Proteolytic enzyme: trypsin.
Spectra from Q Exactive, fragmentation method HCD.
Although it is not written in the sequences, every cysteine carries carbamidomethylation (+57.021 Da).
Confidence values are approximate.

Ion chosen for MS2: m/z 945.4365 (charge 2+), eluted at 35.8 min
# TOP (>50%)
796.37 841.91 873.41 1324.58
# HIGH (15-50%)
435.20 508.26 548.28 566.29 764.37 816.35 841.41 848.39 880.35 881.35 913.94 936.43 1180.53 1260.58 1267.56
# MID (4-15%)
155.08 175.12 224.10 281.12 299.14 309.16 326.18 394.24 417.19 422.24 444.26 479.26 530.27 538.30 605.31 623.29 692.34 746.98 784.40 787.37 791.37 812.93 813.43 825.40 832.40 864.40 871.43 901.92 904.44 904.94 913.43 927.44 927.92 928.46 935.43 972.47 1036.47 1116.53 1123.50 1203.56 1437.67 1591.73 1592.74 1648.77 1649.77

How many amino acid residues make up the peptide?
Residue count: 21.

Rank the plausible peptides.
SGPGPGLGSGSTSGPADSVM(+15.99)R (0.99)

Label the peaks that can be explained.
873.41 → y(19)^2
1324.58 → y(14)
796.37 → y(17)^2
841.91 → y(19)-CH4SO^2 isotope
841.41 → y(19)-CH4SO^2
1260.58 → y(14)-CH4SO
548.28 → b(7)-H2O
566.29 → b(7)
936.43 → precursor-H2O^2
508.26 → y(4)
764.37 → y(17)-CH4SO^2
1180.53 → y(12)
435.20 → b(6)-H2O
1267.56 → y(13)
913.94 → precursor-CH4SO^2 isotope
848.39 → y(8)
444.26 → y(4)-CH4SO
791.37 → y(7)
605.31 → b(8)-H2O
935.43 → y(9)
1116.53 → y(12)-CH4SO
299.14 → b(4)
1592.74 → y(17) isotope
175.12 → y(1)
1036.47 → y(10)
538.30 → a(7)
1649.77 → y(18) isotope
692.34 → b(9)-H2O
1591.73 → y(17)
864.40 → y(19)-H2O^2
224.10 → b(3)-H2O
623.29 → y(5)
784.40 → y(8)-CH4SO
281.12 → b(4)-H2O
871.43 → y(9)-CH4SO
422.24 → int PGPGL
913.43 → precursor-CH4SO^2
155.08 → int GP
1648.77 → y(18)
901.92 → y(20)^2
1123.50 → y(11)
1203.56 → y(13)-CH4SO
1437.67 → y(15)
787.37 → y(17)-H2O^2
309.16 → int GPGP
972.47 → y(10)-CH4SO
479.26 → int PGPGLG

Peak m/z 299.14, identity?
The ion b(4) gives the peak at m/z 299.14; it corresponds to the first 4 residues (SGPG), charge 1+.

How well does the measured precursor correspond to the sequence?
0.0 ppm, based on a calculated m/z of 945.4365.

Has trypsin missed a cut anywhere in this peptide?
None present.